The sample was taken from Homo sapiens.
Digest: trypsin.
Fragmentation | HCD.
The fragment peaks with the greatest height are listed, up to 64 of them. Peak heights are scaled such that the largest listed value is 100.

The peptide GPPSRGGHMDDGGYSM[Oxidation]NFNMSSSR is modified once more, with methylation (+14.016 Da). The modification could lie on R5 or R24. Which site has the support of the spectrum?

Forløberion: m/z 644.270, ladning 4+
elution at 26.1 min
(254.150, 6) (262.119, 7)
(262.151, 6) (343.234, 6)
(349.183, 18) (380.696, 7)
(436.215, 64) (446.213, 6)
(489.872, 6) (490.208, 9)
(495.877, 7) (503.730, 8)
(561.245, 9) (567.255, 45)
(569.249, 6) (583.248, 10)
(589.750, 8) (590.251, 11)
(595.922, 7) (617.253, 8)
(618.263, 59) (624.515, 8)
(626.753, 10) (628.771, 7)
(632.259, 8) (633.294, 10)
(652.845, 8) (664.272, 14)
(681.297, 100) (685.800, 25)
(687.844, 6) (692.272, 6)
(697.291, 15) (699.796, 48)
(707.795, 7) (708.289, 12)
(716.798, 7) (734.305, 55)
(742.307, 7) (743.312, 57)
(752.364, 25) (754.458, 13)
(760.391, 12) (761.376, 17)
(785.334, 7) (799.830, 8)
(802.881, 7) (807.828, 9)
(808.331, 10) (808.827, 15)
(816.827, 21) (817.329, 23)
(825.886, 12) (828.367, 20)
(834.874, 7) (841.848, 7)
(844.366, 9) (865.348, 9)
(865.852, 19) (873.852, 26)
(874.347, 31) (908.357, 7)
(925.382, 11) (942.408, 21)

The site is R5, and the peptide is written GPPSR[Methyl]GGHMDDGGYSM[Oxidation]NFNMSSSR. Looking at y4 at 436.215, b13^2 at 618.263 and y6 at 681.297, the match is with R5, not with R24.

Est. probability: 0.99
Labelled peaks: 262.151 [y2], 349.183 [y3], 436.215 [y4], 567.255 [y5], 681.297 [y6], 828.367 [y7], 942.408 [y8], 760.391 [b8], 380.696 [b8^2], 446.213 [b9^2], 503.730 [b10^2], 561.245 [b11^2], 589.750 [b12^2], 618.263 [b13^2], 699.796 [b14^2], 743.312 [b15^2], 495.877 [b15^3], 816.827 [b16^2], 873.852 [b17^2], 664.272 [y6-NH3], 925.382 [y8-NH3], 734.305 [b15-H2O^2], 807.828 [b16-H2O^2], 262.119 [int(NF)], 590.251 [b12^2 isotope], 808.331 [b16-H2O^2 isotope], 808.827 [b16-H2O^2 2nd isotope], 817.329 [b16^2 isotope], 874.347 [b17^2 isotope]